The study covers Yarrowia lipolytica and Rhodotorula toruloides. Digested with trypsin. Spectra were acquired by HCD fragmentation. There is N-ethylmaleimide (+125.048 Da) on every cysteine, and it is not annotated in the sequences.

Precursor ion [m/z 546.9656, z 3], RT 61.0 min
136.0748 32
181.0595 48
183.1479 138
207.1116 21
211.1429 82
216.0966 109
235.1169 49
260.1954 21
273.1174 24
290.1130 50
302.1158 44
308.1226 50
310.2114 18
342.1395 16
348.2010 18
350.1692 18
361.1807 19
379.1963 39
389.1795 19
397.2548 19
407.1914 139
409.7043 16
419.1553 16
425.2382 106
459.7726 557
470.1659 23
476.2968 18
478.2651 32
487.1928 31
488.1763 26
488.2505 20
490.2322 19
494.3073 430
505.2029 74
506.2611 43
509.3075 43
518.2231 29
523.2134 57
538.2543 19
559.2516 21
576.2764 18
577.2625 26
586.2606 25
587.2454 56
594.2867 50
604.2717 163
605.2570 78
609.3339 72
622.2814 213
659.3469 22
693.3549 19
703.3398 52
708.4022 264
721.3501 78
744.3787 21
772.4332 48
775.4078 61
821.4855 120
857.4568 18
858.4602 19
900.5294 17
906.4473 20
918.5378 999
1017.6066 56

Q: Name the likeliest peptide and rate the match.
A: SQGSYVVPIVDPHLK
Probability: 0.99

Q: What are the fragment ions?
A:
- y8, 918.54
- y8 2+, 459.77
- y4, 494.31
- y6, 708.40
- b6, 622.28
- b6-H2O, 604.27
- int GSYV, 407.19
- int PI-CO, 183.15
- y7, 821.49
- b2, 216.10
- int PIVD, 425.24
- int PI, 211.14
- b7, 721.35
- b6-NH3, 605.26
- b5-H2O, 505.20
- y5, 609.33
- b5, 523.21
- y9, 1017.61
- b7-H2O, 703.34
- a6, 594.29
- int GSY-H2O, 290.11
- int GSY, 308.12
- int PH, 235.12
- y9 2+, 509.31
- immonium Y, 136.07
- b3, 273.12
- int PIVDPH, 659.35
- y2, 260.20
- y3, 397.25
- a7, 693.35
- int SYV, 350.17
- y4-H2O, 476.30
- int PHL, 348.20
- int VPI, 310.21
- y8-H2O, 900.53
- b4-H2O, 342.14

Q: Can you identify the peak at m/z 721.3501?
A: m/z 721.3501, ion b7, the first 7 residues (SQGSYVV), charge 1+.

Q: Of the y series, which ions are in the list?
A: y2, y3, y4, y5, y6, y7, y8 and y9.

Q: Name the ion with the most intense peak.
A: Assignment for m/z 918.5378: y8, i.e. the last 8 residues (PIVDPHLK), charge 1+.

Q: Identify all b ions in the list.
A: b2, b3, b5, b6 and b7.